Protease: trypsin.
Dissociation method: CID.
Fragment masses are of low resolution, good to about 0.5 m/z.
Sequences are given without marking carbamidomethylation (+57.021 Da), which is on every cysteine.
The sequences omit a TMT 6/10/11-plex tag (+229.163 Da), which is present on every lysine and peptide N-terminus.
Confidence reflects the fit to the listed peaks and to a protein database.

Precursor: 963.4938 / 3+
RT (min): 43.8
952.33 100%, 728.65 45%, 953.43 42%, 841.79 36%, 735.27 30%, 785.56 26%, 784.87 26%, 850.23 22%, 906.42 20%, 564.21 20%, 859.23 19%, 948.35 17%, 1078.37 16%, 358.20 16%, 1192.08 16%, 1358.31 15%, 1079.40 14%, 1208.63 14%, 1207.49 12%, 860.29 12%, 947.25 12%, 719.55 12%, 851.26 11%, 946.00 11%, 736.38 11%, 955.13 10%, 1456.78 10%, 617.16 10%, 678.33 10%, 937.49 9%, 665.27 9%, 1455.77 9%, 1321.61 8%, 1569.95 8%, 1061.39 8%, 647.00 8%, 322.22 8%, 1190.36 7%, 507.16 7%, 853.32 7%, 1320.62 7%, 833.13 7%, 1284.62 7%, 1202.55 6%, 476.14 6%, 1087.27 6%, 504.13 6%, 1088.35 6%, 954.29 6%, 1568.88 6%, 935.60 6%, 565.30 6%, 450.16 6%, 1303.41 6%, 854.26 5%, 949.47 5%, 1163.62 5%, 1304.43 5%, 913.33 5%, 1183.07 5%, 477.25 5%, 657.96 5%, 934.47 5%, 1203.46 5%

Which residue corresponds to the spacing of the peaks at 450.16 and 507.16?
Gap 57.00: glycine (G), residue mass 57.02.

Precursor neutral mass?
The neutral mass is 2887.460 Da, from (m/z − 1.00728) × 3.

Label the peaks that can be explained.
322.22: y2, 358.20: b1, 450.16: y3, 507.16: y4, 564.21: y5, 565.30: y5 isotope, 665.27: b4, 678.33: y6, 719.55: b12-H2O++, 728.65: b12++, 735.27: y7, 736.38: y7 isotope, 784.87: b13++, 841.79: b14++, 850.23: y8, 851.26: y8 isotope, 853.32: b6, 906.42: b15++, 934.47: b7-H2O, 947.25: y9-H2O, 948.35: y9-NH3, 949.47: y9-NH3 isotope, 952.33: b7, 953.43: b7 isotope, 1061.39: y10-NH3, 1078.37: y10, 1079.40: y10 isotope, 1190.36: y11-NH3, 1192.08: b21++, 1207.49: y11, 1208.63: y23-H2O++, 1320.62: y12, 1455.77: b12, 1568.88: b13

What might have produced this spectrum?
QPPLSTVPADGYILELDDGNGGQFR, high